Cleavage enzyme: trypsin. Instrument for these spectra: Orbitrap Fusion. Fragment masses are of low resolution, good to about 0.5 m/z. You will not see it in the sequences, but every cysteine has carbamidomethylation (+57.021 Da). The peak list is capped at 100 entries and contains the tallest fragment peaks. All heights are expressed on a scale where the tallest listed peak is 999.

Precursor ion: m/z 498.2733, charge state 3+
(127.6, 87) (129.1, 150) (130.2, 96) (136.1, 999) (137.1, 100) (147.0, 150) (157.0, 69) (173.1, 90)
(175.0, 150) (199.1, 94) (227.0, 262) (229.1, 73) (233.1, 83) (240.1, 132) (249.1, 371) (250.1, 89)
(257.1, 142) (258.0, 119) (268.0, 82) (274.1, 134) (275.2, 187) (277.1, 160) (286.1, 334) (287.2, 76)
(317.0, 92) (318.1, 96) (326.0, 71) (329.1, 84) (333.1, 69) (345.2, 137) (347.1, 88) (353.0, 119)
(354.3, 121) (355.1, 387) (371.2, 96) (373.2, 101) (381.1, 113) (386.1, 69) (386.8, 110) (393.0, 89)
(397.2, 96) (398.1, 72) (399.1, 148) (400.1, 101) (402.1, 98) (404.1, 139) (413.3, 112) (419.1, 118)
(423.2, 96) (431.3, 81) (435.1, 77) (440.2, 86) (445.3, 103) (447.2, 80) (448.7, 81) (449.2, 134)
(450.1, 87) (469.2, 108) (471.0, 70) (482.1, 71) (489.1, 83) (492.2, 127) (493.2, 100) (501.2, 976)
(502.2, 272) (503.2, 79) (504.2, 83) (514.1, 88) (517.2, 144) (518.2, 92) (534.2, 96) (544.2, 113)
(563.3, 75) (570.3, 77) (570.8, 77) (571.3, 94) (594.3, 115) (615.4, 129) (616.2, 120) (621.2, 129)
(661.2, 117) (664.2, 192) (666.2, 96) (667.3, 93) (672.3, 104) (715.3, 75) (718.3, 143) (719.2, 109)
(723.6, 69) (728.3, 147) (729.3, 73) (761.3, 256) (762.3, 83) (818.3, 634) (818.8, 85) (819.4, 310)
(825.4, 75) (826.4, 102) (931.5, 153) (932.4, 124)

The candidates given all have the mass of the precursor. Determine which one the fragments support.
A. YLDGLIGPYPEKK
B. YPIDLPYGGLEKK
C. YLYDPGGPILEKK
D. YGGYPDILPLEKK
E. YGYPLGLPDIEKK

A fits best. Ion matches (b and y): 12 for A, 7 for B, 7 for C, 4 for D and 8 for E.

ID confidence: 99%
Interpreted peaks:
147.0,y1
275.2,y2
404.1,y3
501.2,y4
664.2,y5
761.3,y6
381.1,y6^2
818.3,y7
931.5,y8
277.1,b2
449.2,b4
129.1,y1-H2O
257.1,y2-H2O
386.1,y3-H2O
544.2,b5-H2O
249.1,a2
136.1,immonium Y
502.2,y4 iso1
762.3,y6 iso1